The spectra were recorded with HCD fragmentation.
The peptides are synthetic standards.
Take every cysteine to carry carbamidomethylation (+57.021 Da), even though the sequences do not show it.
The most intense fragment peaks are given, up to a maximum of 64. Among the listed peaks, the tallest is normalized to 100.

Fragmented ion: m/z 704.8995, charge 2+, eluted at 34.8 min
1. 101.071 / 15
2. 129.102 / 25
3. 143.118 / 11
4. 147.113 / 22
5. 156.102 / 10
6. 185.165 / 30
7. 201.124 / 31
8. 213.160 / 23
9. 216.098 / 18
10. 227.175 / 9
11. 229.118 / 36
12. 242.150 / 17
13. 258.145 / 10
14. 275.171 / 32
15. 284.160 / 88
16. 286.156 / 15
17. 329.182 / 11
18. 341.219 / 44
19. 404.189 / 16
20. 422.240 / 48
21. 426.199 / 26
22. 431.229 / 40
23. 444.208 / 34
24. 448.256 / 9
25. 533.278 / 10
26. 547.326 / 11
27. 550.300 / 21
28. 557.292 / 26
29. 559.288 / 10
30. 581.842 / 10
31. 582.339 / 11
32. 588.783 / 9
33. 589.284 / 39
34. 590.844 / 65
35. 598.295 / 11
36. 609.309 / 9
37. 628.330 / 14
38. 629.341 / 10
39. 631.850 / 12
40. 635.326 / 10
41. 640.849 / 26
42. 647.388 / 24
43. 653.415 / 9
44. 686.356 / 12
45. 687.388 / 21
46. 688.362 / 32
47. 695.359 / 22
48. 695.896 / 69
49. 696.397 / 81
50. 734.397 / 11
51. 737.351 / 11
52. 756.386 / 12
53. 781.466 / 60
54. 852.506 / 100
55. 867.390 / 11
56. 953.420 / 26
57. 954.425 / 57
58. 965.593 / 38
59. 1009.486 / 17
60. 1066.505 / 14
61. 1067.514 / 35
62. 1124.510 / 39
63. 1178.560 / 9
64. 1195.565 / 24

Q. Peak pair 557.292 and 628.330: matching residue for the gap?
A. The gap equals 71.038 and corresponds to alanine (A), which has a residue mass of 71.037.

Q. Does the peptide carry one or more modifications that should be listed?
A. No modifications to list.

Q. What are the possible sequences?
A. DLSQIAGALQKHK (prob. 0.99)

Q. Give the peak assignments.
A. {"101.07": "immonium Q", "129.10": "y1-H2O+", "147.11": "y1+", "201.12": "a2+", "216.10": "internal SQ", "229.12": "b2+", "242.15": "internal QI", "329.18": "internal LSQ", "426.20": "b4-H2O+", "444.21": "b4+", "547.33": "y10++", "557.29": "b5+", "581.84": "y11-H2O++", "582.34": "y11-NH3++", "590.84": "y11++", "628.33": "b6+", "631.85": "b12++", "647.39": "y12++", "653.42": "y5+", "695.90": "p-H2O++", "696.40": "p-NH3++", "756.39": "b8+", "781.47": "y7+", "852.51": "y8+", "965.59": "y9+"}

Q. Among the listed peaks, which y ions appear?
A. y1, y5, y7, y8, y9, y10, y11 and y12.

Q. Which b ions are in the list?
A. b2, b4, b5, b6, b8 and b12.